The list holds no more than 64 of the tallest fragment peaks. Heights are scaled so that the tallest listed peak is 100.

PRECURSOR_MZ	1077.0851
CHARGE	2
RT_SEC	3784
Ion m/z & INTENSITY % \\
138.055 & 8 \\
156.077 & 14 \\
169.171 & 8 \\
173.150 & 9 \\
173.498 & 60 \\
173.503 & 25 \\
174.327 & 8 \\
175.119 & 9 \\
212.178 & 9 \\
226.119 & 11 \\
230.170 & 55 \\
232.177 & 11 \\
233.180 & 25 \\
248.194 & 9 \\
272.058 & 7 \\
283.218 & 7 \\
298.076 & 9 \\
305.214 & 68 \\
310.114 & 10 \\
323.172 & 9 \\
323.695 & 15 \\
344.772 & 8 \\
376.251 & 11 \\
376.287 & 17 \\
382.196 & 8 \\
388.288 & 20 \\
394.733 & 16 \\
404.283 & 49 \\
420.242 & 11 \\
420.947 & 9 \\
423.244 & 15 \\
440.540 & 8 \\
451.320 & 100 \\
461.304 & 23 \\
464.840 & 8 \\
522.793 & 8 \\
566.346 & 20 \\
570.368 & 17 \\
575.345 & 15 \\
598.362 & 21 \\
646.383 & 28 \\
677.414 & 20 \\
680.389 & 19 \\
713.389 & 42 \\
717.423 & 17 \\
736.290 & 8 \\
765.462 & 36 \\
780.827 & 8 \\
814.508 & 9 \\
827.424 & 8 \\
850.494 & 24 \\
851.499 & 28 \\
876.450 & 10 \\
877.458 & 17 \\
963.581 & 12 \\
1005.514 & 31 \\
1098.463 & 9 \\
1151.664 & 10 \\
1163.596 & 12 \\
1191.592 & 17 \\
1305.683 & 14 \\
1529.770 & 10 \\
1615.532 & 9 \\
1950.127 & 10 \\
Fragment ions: 451.320 -> y(1) | 566.346 -> y(2) | 680.389 -> y(3) | 850.494 -> y(5) | 963.581 -> y(6) | 404.283 -> b(1) | 461.304 -> b(2) | 598.362 -> b(3) | 713.389 -> b(4) | 876.450 -> b(5) | 376.287 -> a(1) | 570.368 -> a(3) | 310.114 -> int GHD | 305.214 -> cleaved tag
Assignment: (+304.21)-VGHDYQWIGLNDK(+304.21) (prob. 99%)
Modifications: a TMTpro tag on the N-terminus and a TMTpro tag on K13; Calculated monoisotopic mass: 2152.1562 Da; Backbone bonds with an ion: 10 of 12; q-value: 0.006; Measured neutral mass: 2152.156 Da

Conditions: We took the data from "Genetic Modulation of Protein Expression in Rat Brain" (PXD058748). The sample under study is from Rattus norvegicus. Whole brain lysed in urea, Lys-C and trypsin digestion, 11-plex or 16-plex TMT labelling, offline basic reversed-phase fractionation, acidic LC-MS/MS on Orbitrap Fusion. For digestion, trypsin was used. Fragmentation was carried out by HCD, with Orbitrap Fusion as the instrument.